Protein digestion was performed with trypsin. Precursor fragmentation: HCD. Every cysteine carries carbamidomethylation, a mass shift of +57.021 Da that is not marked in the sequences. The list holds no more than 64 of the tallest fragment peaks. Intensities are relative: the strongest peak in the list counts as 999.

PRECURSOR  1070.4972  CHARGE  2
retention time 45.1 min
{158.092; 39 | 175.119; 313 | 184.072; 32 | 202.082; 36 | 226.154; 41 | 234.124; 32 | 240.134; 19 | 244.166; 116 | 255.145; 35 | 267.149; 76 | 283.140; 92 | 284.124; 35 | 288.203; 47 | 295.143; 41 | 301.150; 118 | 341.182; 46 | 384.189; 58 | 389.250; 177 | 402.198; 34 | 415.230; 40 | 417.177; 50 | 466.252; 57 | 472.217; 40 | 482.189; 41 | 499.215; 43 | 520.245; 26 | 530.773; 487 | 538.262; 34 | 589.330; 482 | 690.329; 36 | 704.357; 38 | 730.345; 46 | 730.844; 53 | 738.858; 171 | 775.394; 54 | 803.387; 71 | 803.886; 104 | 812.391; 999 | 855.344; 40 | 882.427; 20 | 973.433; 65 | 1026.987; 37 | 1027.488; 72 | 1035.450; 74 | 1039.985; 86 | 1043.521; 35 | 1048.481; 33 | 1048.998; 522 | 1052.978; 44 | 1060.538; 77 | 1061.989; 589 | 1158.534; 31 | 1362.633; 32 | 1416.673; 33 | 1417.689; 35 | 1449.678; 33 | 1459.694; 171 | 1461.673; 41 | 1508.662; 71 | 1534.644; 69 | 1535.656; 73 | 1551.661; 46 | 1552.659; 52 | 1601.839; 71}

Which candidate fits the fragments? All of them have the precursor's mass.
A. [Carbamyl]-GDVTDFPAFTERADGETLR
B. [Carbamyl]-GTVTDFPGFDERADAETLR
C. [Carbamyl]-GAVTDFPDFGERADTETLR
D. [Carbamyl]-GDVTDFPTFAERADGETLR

Answer: B, [Carbamyl]-GTVTDFPGFDERADAETLR. Ion types: b and y; matched: 4 for A, 15 for B, 3 for C and 4 for D.

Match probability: 0.99
Peak assignments: 158.092 (y_1-17) | 175.119 (y_1) | 184.072 (b_2-18) | 202.082 (b_2) | 283.140 (b_3-18) | 288.203 (y_2) | 301.150 (b_3) | 384.189 (b_4-18) | 389.250 (y_3) | 402.198 (b_4) | 417.177 (int DFPG) | 472.217 (int DERA) | 499.215 (b_5-18) | 530.773 (y_9^2) | 589.330 (y_5) | 690.329 (y_12^2) | 704.357 (y_6) | 730.345 (y_13-17^2) | 730.844 (y_13-17^2 isotope) | 738.858 (y_13^2) | 775.394 (y_7) | 803.387 (y_14-18^2) | 803.886 (y_14-18^2 isotope) | 812.391 (y_14^2) | 1060.538 (y_9) | 1061.989 (precursor-17^2) | 1158.534 (y_10-17) | 1362.633 (y_12-17) | 1534.644 (b_14-17) | 1535.656 (b_14-17 isotope) | 1551.661 (b_14) | 1552.659 (b_14 isotope)